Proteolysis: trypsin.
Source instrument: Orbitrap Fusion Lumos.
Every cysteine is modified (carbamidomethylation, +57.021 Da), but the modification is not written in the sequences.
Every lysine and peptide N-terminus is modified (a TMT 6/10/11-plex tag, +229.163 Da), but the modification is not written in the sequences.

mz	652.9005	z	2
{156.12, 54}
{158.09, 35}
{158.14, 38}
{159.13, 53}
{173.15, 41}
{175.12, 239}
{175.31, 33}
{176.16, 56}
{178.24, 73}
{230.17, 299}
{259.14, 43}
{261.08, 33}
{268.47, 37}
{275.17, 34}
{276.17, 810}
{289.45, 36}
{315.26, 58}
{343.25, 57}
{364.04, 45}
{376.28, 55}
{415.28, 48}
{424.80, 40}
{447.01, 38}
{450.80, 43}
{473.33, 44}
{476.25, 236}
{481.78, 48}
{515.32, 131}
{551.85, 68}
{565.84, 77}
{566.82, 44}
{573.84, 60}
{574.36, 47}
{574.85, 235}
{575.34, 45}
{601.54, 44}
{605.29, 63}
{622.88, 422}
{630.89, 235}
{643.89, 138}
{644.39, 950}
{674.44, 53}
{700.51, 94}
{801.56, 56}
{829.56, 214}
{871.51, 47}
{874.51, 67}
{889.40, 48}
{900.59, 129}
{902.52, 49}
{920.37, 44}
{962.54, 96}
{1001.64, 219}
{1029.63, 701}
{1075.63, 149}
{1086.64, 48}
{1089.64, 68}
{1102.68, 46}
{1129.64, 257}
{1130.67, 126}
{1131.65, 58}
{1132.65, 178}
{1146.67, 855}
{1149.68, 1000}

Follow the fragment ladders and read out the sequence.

The neutral mass calculated from the precursor m/z 652.9005 and charge 2+ is 1303.786 Da.

y series, reading in from the C-terminus, initial value water plus a proton (19.018):
y1 175.12: +156.10 = R
y2 276.17: +101.05 = T
y4 476.25: +200.08 = a gap that could be A + E
y5 605.29: +129.04 = E
y6 962.54: +357.25 = K(+229.16)
From: last y ion; to: whole peptide (MH+); difference: 342.25 = L/I with the terminal +229.16

b series | from N-terminus | start H+ (1.007):
b1 343.25: +342.24 = L/I with the terminal +229.16
b2 700.51: +357.26 = K(+229.16)
b3 829.56: +129.05 = E
b4 900.59: +71.03 = A
b5 1029.63: +129.04 = E
b6 1130.67: +101.04 = T
Remaining mass between the last b ion and MH+ - H2O: 156.11 = R

The sequence assigned to this spectrum is LKEAETR, and its computed mass is 1303.787 Da. Note that the steps do not separate L from I.

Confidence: very strong, 99%
Fragment annotation:
| m/z | ion |
|---|---|
| 175.12 | y1 |
| 276.17 | y2 |
| 476.25 | y4 |
| 605.29 | y5 |
| 962.54 | y6 |
| 481.78 | y6++ |
| 343.25 | b1 |
| 700.51 | b2 |
| 829.56 | b3 |
| 900.59 | b4 |
| 450.80 | b4++ |
| 1029.63 | b5 |
| 515.32 | b5++ |
| 1130.67 | b6 |
| 565.84 | b6++ |
| 158.09 | y1-NH3 |
| 259.14 | y2-NH3 |
| 315.26 | a1 |
| 801.56 | a3 |
| 1001.64 | a5 |
| 1102.68 | a6 |
| 643.89 | prec-H2O++ |
| 644.39 | prec-NH3++ |
| 230.17 | cleaved tag |